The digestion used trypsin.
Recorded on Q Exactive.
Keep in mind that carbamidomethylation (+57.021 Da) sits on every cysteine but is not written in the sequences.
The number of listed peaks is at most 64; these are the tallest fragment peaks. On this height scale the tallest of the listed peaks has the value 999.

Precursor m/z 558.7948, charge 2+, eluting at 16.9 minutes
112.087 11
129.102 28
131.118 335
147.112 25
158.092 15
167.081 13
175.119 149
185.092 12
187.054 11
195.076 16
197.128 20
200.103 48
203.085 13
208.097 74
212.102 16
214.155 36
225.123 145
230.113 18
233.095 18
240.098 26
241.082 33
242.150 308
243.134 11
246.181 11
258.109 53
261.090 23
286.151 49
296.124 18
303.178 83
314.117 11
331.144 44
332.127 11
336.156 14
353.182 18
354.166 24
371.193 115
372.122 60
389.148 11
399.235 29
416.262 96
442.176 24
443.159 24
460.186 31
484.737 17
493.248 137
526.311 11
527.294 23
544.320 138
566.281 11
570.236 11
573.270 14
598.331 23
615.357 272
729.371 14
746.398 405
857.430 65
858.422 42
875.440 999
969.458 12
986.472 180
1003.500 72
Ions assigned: y1 175.119, y2 303.178, y3 416.262, y4 544.320, y5 615.357, y6 746.398, y7 875.440, y8 1003.500, b2 242.150, b3 371.193, b5 573.270, y1-NH3 158.092, y2-NH3 286.151, y3-NH3 399.235, y4-H2O 526.311, y4-NH3 527.294, y5-NH3 598.331, y6-NH3 729.371, y7-H2O 857.430, y7-NH3 858.422, y8-NH3 986.472, y8-H2O++ 493.248, b2-NH3 225.123, b3-H2O 353.182, b3-NH3 354.166, a2 214.155, internal AQ 200.103, internal MA 203.085, internal QE-CO 230.113, internal EM-CO 233.095, internal QE-H2O 240.098, internal QE 258.109, internal EM 261.090, internal EMA-H2O 314.117, internal MAQ 331.144, internal EMA 332.127, internal QEM 389.148, internal QEMA 460.186, imm(R-NH3) 112.087
Peptide candidates:
1. LQEMAQIQR | 99%
Modified residues: none | Elemental formula: C46H81N15O15S | Calculated mass: 1115.5757 Da | Matched intensity: 83% | Bonds covered: 8 of 8 | Neutral mass: 1115.575 Da